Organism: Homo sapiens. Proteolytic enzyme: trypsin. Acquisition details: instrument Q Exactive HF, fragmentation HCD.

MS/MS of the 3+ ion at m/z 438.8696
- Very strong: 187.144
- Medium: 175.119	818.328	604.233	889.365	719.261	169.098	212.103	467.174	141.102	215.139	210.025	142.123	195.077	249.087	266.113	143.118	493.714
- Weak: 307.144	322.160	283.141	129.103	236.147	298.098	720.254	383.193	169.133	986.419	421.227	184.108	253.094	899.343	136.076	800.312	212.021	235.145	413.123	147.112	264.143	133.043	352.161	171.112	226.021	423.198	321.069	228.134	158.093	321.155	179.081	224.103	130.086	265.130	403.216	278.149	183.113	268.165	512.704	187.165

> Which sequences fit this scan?
* TINPAVDHC[Carbamidomethyl]C[Carbamidomethyl]K 99%

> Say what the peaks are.
y1-H2O: 129.10
y1-NH3: 130.09
Imm-C(cam): 133.04
internal PA-CO: 141.10
internal AV-CO: 143.12
y1: 147.11
internal PA: 169.10
internal AV: 171.11
internal NP-CO: 184.11
a2: 187.14
internal NP: 212.10
b2: 215.14
internal IN: 228.13
internal DH: 253.09
internal PAV: 268.17
internal NPA: 283.14
internal HC[Carbamidomethyl]: 298.10
y2: 307.14
internal C[Carbamidomethyl]C[Carbamidomethyl]: 321.07
internal VDH: 352.16
internal PAVD: 383.19
internal DHC[Carbamidomethyl]: 413.12
internal AVDH: 423.20
y3: 467.17
y8²⁺: 493.71
y4: 604.23
y5: 719.26
y6-H2O: 800.31
y6: 818.33
y7: 889.37
y8: 986.42